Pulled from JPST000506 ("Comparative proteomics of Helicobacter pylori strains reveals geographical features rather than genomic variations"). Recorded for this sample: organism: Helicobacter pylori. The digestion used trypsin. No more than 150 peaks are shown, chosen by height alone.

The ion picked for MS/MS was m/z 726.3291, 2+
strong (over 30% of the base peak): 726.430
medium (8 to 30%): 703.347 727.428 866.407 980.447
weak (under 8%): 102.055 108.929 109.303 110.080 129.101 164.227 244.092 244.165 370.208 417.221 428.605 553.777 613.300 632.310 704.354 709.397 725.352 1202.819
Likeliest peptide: LDNENYANTGGQR
Estimated probability: 0.90
Not ruled out: none
Theoretical neutral mass: 1450.6437 Da
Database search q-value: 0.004
Observed mass: 1450.644 Da
Order not shown by the fragments: L1-E4, N8-T9, G10-R13
Marked peaks: y7 (703.35); y8 (866.41); y9 (980.45); y6 (632.31); int NE (244.09); y4 (417.22); imm E (102.06); y7 isotope (704.35)